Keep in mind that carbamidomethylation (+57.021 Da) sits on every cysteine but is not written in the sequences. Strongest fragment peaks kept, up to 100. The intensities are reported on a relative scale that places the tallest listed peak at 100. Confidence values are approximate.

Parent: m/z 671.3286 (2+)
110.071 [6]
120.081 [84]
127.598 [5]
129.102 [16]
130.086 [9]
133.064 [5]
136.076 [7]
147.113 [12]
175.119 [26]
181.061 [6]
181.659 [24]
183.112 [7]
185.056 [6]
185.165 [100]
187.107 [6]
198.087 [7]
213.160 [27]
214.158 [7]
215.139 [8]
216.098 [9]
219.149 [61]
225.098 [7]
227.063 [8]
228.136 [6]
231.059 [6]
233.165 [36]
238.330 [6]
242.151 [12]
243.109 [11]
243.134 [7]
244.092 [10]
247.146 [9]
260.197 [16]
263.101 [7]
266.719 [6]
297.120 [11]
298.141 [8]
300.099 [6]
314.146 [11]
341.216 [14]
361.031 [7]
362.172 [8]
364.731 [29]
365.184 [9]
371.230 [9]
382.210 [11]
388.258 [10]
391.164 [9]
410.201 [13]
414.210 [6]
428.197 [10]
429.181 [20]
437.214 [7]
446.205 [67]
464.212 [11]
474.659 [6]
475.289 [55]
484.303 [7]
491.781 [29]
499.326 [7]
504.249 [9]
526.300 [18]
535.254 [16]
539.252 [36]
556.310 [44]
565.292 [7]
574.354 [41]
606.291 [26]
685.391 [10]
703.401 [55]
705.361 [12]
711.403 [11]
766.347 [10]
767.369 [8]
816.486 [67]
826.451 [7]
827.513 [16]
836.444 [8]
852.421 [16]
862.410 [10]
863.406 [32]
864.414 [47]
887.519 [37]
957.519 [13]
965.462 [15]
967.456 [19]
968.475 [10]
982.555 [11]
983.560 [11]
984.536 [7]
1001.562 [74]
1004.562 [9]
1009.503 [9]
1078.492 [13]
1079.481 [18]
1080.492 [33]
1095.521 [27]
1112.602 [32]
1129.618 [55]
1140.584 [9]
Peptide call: FVQDFVAAW[Oxidation]DK [leaning, 75%]
Measured neutral mass: 1340.643 Da
Peak assignments: 120.08 is Imm-F; 446.21 is y3-H2O; 219.15 is a2; 539.25 is y9-H2O(2+); 1095.52 is y9; 606.29 is y5; 967.46 is y8; 535.25 is y4; 852.42 is y7; 129.10 is y1-H2O; 1078.49 is y9-NH3; 242.15 is int(VAA); 147.11 is y1; 705.36 is y6; 464.21 is y3; 130.09 is y1-NH3; 247.15 is b2; 391.16 is int(QDF); 362.17 is int(DFV)

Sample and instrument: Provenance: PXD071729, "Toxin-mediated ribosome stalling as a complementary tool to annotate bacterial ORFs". The sample analysed here came from Mycobacterium tuberculosis H37Rv. The proteins were cleaved with trypsin. Spectrometer: Orbitrap Eclipse.